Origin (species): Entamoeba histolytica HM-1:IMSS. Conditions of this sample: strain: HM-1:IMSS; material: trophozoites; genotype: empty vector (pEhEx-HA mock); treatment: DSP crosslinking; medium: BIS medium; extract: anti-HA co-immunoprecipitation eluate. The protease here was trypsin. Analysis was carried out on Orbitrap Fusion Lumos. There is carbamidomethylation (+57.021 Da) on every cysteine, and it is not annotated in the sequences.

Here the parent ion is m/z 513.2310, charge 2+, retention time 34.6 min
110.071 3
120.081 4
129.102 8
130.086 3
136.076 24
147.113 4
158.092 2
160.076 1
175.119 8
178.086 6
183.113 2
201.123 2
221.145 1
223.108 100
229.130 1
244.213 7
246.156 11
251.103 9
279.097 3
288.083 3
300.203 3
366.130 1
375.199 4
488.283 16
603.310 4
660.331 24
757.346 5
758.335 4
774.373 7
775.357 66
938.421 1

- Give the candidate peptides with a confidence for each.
  #1 SYN[Deamidated]GDLEAR (high, 99%)

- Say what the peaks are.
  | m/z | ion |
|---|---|
| 223.11 | a2 |
| 775.36 | y7 |
| 660.33 | y6 |
| 136.08 | immonium Y |
| 488.28 | y4 |
| 246.16 | y2 |
| 251.10 | b2 |
| 175.12 | y1 |
| 757.35 | y7-H2O |
| 758.34 | y7-NH3 |
| 603.31 | y5 |
| 375.20 | y3 |
| 288.08 | int. N[Deamidated]GD |
| 279.10 | int. YN[Deamidated] |
| 158.09 | y1-NH3 |
| 366.13 | b3 |
| 938.42 | y8 |
| 229.13 | y2-NH3 |

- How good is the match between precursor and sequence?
  +1.3 ppm, based on a calculated m/z of 513.2304.

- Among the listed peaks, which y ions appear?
  y1, y2, y3, y4, y5, y6, y7 and y8.

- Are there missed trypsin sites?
  No missed cleavages.